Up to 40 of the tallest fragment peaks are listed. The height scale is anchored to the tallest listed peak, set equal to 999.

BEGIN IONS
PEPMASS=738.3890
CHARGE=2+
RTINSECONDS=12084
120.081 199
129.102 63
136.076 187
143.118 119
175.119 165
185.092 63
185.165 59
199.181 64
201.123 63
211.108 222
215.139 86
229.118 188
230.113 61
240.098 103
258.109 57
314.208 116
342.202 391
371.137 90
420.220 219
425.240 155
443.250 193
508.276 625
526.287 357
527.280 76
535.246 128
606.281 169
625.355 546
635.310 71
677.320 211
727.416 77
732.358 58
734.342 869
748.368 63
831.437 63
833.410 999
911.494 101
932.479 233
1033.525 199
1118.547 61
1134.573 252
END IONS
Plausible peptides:
1. (ac)-SVITTVVGAADSASR: probable, 90%
PTMs: acetylation on the N-terminus
Chemical formula: C61H106N18O24
Precursor mass error: +0.5 ppm
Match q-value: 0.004
Precursor neutral mass: 1474.763 Da
Order not fixed by the main ion series: S1-V2, S12-S14
Peak identities: 175.12: y1, 201.12: a2, 211.11: b2-18, 215.14: IT internal, 229.12: b2, 258.11: AAD internal, 314.21: a3, 342.20: b3, 420.22: y4, 425.24: b4-18, 443.25: b4, 526.29: b5-18, 535.25: y5, 606.28: y6, 625.36: b6-18, 677.32: y7, 734.34: y8, 833.41: y9, 932.48: y10, 1033.53: y11, 1134.57: y12

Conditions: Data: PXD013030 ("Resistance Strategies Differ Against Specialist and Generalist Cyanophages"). Recorded for this sample: organism: Synechococcus; treatment: cyanophage infection. Proteolysis: trypsin. Spectra were acquired by HCD fragmentation; the instrument was Q Exactive.